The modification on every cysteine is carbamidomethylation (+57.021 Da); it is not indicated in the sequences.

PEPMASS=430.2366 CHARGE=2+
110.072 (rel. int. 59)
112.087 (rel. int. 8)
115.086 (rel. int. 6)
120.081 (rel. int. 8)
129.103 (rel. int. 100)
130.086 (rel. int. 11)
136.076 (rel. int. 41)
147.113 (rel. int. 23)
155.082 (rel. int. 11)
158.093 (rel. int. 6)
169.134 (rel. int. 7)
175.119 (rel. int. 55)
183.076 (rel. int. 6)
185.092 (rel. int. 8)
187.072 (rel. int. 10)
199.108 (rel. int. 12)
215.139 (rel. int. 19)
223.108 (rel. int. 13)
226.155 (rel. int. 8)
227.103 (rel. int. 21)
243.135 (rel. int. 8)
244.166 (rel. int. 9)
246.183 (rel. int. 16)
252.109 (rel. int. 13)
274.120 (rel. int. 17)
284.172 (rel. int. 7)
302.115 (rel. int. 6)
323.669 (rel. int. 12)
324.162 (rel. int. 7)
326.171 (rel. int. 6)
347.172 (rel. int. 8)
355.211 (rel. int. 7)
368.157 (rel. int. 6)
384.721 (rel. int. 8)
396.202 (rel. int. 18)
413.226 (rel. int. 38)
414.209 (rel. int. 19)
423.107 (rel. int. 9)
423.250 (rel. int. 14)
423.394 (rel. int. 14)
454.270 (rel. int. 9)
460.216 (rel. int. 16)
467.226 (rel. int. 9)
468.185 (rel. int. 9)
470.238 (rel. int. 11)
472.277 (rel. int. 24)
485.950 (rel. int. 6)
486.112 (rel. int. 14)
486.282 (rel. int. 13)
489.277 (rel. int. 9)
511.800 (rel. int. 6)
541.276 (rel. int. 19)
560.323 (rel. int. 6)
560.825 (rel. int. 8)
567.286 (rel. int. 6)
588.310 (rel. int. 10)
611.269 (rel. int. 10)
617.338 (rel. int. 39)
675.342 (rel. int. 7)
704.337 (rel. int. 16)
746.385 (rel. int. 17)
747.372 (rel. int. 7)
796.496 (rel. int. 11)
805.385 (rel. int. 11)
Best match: LEQNSIR
Confidence in the match: strong
Calculated mass: 858.4559 Da | Precursor error: +3.2 ppm | Source protein: Slit homolog 2 protein (Slit2, Q9R1B9) | Residues: 307-313 | Organism: Mus musculus | Measured neutral mass: 858.459 Da | Order not shown by the fragments: N4-I6
Fragment annotation: 175.119 y1; 489.277 y4; 617.338 y5; 746.385 y6; 243.135 b2; 158.093 y1-NH3; 467.226 b4-H2O; 215.139 a2; 112.087 imm. R-NH3
Likely also present: QAGEVTYADAHK (3+), giving 147.113 y1; 284.172 y2; 355.211 y3; 470.238 y4; 541.276 y5; 704.337 y6; 805.385 y7

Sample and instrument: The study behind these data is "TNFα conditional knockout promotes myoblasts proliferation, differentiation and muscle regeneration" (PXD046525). The specimen is from Mus musculus. Recorded for this sample: material: primary myoblasts; genotype: floxed control (Tnf flox); time: 2 days differentiation; extract: nuclear protein fraction. Enzymatic digestion was performed using trypsin. Data were collected with HCD fragmentation on Orbitrap Exploris 480.